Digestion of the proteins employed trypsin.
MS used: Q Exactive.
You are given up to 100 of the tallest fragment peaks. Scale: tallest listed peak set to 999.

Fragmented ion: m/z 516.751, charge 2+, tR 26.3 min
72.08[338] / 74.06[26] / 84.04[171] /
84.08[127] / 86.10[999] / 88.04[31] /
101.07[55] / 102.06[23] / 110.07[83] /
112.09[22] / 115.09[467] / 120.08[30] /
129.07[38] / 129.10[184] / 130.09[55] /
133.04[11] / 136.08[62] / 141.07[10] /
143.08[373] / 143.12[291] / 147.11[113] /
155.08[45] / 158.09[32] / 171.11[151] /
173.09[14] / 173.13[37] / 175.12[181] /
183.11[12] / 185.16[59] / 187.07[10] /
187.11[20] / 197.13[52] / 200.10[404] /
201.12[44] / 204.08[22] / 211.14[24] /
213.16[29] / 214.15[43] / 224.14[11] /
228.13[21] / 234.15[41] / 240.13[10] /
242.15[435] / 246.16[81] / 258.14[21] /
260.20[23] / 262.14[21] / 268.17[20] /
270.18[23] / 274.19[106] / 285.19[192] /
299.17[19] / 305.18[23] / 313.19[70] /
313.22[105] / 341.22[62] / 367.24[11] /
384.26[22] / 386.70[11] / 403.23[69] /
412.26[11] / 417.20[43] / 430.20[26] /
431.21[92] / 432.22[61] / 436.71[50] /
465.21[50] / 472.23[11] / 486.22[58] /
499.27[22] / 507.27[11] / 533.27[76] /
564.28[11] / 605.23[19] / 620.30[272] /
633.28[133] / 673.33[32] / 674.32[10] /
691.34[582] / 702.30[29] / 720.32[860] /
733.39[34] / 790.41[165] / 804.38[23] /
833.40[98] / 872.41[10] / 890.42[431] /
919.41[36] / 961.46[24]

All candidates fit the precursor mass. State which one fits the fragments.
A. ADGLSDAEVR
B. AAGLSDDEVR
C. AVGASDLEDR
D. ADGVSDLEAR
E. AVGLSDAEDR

B

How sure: 99%
Fragment ions:
86.10	immonium L/I
720.32	y6
115.09	a2
890.42	y8
200.10	b3
143.08	b2
72.08	immonium V
143.12	int. GL-CO
285.19	a4
175.12	y1
84.04	immonium E-H2O
171.11	int. GL
633.28	y5
274.19	y2
833.40	y7
313.19	b4
403.23	y3
436.71	y8-H2O(2+)
201.12	int. LS
417.20	y7(2+)
173.13	int. LS-CO
158.09	y1-NH3
88.04	immonium D
702.30	y6-H2O
961.46	y9
102.06	immonium E
112.09	immonium R-NH3
258.14	int. GLS
183.11	int. LS-H2O
472.23	y9-H2O(2+)
872.41	y8-H2O
240.13	int. GLS-H2O
Probable co-eluting peptide: AGLVASTGEAR [z=2] - b2 129.07, b3 242.15, y2 246.16, b4 341.22, b5 412.26, y4 432.22, y5 533.27, y6 620.30, y7 691.34, y8 790.41